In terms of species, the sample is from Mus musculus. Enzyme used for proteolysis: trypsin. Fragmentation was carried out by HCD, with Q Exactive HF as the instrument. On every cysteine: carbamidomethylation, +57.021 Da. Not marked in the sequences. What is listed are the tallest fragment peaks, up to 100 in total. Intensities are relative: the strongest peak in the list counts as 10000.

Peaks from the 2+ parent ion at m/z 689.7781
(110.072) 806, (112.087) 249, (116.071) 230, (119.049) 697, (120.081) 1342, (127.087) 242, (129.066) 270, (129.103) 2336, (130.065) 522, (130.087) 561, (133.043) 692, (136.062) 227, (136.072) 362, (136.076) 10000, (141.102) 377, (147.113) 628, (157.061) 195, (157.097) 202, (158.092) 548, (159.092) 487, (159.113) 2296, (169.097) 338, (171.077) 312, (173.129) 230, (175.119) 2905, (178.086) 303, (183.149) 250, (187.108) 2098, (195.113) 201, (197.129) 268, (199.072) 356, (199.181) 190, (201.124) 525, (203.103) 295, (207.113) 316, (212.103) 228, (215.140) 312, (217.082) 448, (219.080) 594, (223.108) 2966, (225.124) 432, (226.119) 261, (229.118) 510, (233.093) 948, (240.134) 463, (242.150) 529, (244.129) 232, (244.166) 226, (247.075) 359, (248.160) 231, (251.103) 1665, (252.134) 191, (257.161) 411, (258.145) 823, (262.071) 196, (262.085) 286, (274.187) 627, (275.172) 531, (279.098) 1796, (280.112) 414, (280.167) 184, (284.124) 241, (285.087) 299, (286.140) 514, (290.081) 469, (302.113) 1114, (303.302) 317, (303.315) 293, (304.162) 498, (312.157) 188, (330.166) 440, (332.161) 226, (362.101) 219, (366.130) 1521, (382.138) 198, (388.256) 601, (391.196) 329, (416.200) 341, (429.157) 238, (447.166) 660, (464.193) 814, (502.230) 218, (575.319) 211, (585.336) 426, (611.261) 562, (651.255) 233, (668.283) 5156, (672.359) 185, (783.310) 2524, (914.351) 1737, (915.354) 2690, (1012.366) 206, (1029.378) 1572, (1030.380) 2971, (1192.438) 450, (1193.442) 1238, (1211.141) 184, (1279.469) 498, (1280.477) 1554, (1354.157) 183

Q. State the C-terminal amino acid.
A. It is arginine (R).

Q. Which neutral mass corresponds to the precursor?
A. Using (m/z − 1.00728) × 2, the mass is 1377.542 Da.

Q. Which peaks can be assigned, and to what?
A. y1 +R (175.119), y2 +E (304.162), y3 +C (464.193), y4 +F (611.261), y5 +G (668.283), y6 +D (783.310), y7 +M (914.351), y8 +D (1029.378), y9 +Y (1192.438), y10 +S (1279.469), b2 +VS (187.108), b8 (915.354), y1-NH3 (158.092), y3-NH3 (447.166), y5-NH3 (651.255), b2-H2O (169.097), b3-H2O (332.161), a2 (159.113), DM-CO internal (219.080), SY-CO internal (223.108), SY-H2O internal (233.093), DM internal (247.075), SY internal (251.103), CE-CO internal (262.085), YD internal (279.098), CE internal (290.081), DMD internal (362.101), SYD internal (366.130), immonium R-NH3 (112.087), immonium F (120.081), immonium C(cam) (133.043), immonium Y (136.076)

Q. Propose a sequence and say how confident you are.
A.
  VSYDMDGFCER [99%]

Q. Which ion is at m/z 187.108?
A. It is b2 at m/z 187.108: the first 2 residues (VS), charge 1+.

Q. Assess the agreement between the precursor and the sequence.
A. The error is +6.3 ppm relative to the theoretical m/z of 689.7737.

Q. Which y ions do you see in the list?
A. y1, y2, y3, y4, y5, y6, y7, y8, y9 and y10.